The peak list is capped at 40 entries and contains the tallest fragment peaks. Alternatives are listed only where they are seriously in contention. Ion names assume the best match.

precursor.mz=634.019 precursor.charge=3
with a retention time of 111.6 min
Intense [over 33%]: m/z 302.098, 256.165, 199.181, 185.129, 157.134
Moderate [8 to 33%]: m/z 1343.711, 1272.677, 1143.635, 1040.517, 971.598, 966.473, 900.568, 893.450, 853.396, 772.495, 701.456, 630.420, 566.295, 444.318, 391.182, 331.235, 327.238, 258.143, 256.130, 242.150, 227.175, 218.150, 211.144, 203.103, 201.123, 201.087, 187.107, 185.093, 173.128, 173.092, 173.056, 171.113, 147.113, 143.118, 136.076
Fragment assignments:
ion	m/z
y1	147.113
y2	218.150
y3	331.235
y4	444.318
y5	630.420
y6	701.456
y7	772.495
y9	971.598
y11	1143.635
y12	1272.677
y13	1343.711
b2	185.129
b3	256.165
y2-NH3	201.123
a2	157.134
AV-CO internal	143.118
AV internal	171.113
GD internal	173.056
TA internal	173.092
TT-H2O internal	185.093
LL-CO internal	199.181
AE internal	201.087
TT internal	203.103
LL internal	227.175
AAV internal	242.150
AK[Carboxymethyl] internal	258.143
EGD internal	302.098
Sequence: IAAVTTAEGDAQAAK[Carboxymethyl]LLAK
Conf.: 75%

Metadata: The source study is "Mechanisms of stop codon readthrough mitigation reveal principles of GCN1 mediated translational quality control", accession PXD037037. The study covers Caenorhabditis elegans and Homo sapiens. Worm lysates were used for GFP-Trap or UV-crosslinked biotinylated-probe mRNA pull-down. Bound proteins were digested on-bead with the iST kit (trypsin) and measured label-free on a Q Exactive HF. Proteins were proteolysed with trypsin. The peptide ions were fragmented by HCD; the mass spectrometer was Q Exactive HF.